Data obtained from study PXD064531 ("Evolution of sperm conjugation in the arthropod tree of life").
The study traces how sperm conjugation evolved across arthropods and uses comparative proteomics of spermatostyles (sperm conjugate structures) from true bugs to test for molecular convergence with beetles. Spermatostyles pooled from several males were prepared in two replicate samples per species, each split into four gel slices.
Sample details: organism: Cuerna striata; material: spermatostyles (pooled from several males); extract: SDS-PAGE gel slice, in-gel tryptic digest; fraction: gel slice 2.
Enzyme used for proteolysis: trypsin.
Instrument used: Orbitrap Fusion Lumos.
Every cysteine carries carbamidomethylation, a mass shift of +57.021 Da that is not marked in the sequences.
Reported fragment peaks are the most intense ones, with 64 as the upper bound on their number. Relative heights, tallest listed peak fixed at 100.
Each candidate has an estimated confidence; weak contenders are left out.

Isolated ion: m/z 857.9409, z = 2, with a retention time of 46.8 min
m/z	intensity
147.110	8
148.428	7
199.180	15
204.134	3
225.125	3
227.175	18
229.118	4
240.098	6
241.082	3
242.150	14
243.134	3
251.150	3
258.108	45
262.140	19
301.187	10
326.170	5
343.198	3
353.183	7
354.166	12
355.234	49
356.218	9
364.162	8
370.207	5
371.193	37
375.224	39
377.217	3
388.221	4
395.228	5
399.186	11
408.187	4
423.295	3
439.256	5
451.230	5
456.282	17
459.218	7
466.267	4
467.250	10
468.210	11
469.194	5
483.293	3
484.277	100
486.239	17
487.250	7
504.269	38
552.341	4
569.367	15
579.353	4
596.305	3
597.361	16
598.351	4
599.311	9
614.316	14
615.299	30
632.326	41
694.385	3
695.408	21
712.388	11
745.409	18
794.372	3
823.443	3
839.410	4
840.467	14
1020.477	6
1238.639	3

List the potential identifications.
PEHLAQGSAEPPLSPGK (confidence 0.98)

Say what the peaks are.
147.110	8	y1
148.428	7	unknown
199.180	15	unknown
204.134	3	y2
225.125	3	unknown
227.175	18	unknown
229.118	4	unknown
240.098	6	unknown
241.082	3	unknown
242.150	14	unknown
243.134	3	unknown
251.150	3	unknown
258.108	45	unknown
262.140	19	unknown
301.187	10	y3
326.170	5	unknown
343.198	3	unknown
353.183	7	unknown
354.166	12	unknown
355.234	49	unknown
356.218	9	unknown
364.162	8	b3
370.207	5	y4-H2O
371.193	37	y4-NH3
375.224	39	unknown
377.217	3	unknown
388.221	4	y4
395.228	5	internal PPLS
399.186	11	unknown
408.187	4	unknown
423.295	3	unknown
439.256	5	unknown
451.230	5	internal EHLA
456.282	17	unknown
459.218	7	unknown
466.267	4	unknown
467.250	10	unknown
468.210	11	unknown
469.194	5	unknown
483.293	3	y5-H2O
484.277	100	y5-NH3
486.239	17	unknown
487.250	7	unknown
504.269	38	unknown
552.341	4	unknown
569.367	15	unknown
579.353	4	unknown
596.305	3	unknown
597.361	16	unknown
598.351	4	y6
599.311	9	unknown
614.316	14	unknown
615.299	30	unknown
632.326	41	unknown
694.385	3	unknown
695.408	21	y7
712.388	11	unknown
745.409	18	unknown
794.372	3	unknown
823.443	3	unknown
839.410	4	unknown
840.467	14	unknown
1020.477	6	b10
1238.639	3	y13